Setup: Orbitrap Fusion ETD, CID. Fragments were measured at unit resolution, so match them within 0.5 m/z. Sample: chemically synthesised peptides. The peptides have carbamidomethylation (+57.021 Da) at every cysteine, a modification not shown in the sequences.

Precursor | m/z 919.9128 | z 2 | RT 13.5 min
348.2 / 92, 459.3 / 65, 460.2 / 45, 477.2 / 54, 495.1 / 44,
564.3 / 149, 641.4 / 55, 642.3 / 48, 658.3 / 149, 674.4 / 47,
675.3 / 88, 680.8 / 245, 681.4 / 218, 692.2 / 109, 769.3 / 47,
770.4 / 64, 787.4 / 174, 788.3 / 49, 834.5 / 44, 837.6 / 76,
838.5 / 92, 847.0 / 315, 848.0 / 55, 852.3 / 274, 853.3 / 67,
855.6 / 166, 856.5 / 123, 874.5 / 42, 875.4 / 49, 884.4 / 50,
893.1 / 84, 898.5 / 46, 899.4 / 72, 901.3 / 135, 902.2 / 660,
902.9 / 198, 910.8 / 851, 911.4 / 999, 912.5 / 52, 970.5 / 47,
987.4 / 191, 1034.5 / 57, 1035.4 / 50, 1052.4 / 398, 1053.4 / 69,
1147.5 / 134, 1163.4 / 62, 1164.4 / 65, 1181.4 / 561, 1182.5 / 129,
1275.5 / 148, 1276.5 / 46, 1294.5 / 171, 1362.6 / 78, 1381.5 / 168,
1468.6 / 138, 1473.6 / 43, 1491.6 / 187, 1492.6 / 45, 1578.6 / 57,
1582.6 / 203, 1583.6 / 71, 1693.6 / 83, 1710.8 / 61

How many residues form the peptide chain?
A total of 16 residues.

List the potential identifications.
  KQNSSIEEACQSESNK (prob. 99%)

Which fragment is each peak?
y3 (348.2), y4 (477.2), y5 (564.3), b6-NH3 (641.4), b6 (658.3), y6-H2O (674.4), y6-NH3 (675.3), y6 (692.2), b7-H2O (769.3), b7-NH3 (770.4), b7 (787.4), b7+i (788.3), b15^2 or y15-H2O^2 (847.0), y7 (852.3), y7+i (853.3), b8-H2O (898.5), b8-NH3 (899.4), parent-H2O^2 (910.8), b9-NH3 (970.5), b9 (987.4), y9-H2O (1034.5), y9 (1052.4), y9+i (1053.4), b10 (1147.5), y10-H2O (1163.4), y10-NH3 (1164.4), y10 (1181.4), y10+i (1182.5), b11 (1275.5), y11 (1294.5), b12 (1362.6), y12 (1381.5), y13 (1468.6), b13-H2O (1473.6), b13 (1491.6), b13+i (1492.6), b14 (1578.6), y14 (1582.6), y14+i (1583.6), y15-NH3 (1693.6), y15 (1710.8)

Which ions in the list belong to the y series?
y3, y4, y5, y6, y7, y9, y10, y11, y12, y13, y14 and y15.

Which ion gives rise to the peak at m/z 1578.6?
The m/z 1578.6 peak is b14, meaning the first 14 residues (KQNSSIEEACQSES), charge 1+.

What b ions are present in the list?
b6, b7, b9, b10, b11, b12, b13 and b14.